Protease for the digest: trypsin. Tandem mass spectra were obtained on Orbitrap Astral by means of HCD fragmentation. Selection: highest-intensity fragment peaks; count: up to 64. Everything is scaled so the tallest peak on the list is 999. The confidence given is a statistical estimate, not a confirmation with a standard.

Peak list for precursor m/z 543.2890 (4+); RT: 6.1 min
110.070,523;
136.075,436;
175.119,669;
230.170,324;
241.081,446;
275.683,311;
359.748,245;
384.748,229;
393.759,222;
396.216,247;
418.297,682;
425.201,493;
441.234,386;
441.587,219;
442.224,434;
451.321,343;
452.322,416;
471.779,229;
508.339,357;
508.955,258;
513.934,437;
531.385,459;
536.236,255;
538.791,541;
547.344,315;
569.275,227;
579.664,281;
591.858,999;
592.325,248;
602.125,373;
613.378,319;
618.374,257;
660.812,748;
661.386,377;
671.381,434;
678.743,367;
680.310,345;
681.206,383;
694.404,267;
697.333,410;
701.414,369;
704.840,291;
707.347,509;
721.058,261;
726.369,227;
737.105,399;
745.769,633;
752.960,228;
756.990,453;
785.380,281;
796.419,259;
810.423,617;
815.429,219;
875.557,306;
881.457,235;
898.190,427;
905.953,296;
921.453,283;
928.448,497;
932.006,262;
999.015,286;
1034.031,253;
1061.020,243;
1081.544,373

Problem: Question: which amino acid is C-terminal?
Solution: Arginine (R).

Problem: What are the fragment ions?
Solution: y1 +R = 175.12, y4 +QEH = 569.28, y5 +Q = 697.33, y6 +I = 810.42, y7 +A = 881.46, y7^2+ = 441.23, y9 +EA = 1081.54, y12^2+ +LQE = 726.37, b1 +(+304.21)-L = 418.30, b2 +E = 547.34, b3 +A = 618.37, y5-NH3 = 680.31, y11-H2O^2+ = 660.81, b4-H2O = 701.41, parent-H2O^4+ = 538.79, imm(H) = 110.07

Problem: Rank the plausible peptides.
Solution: (+304.21)-LEATLQEEAAIQQEHR (almost certain)

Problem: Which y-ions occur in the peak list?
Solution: y1, y4, y5, y6, y7, y9 and y12.

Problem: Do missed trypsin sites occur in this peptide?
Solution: No site was missed.

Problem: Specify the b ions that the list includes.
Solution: b1, b2 and b3.